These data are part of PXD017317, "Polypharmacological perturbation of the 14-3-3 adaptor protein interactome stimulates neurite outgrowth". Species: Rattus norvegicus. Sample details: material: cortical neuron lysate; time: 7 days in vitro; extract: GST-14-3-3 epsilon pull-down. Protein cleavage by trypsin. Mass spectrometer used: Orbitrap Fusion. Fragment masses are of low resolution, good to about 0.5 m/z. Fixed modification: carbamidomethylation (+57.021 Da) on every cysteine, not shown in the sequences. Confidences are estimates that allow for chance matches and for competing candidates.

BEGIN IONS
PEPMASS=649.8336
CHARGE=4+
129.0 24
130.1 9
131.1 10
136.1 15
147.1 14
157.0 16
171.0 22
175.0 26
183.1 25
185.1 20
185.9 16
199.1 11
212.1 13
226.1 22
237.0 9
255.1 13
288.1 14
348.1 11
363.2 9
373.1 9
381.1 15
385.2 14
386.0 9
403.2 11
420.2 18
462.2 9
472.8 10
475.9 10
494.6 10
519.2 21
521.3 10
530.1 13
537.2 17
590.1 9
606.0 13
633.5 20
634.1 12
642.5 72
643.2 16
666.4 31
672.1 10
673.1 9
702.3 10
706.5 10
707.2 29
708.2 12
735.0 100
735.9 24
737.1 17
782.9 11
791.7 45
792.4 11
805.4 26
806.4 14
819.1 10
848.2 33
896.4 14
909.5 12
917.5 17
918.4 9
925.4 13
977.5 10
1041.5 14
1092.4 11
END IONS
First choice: S(ph)PGQGQLGPLLGQPQPRPPPQGGPR (uncertain, 55%)
Peak labels: y1 (175.0); y12++ (642.5); y13++ (706.5); y14++ (735.0); y15++ (791.7); y16++ (848.2); y2-NH3 (255.1); b6-H3PO4 (537.2); b8-H3PO4 (707.2); b10-H3PO4 (917.5); a2 (237.0); y8 or b8 (805.4); b17++ or y17++ (896.4); b10-H3PO4 iso1 (918.4)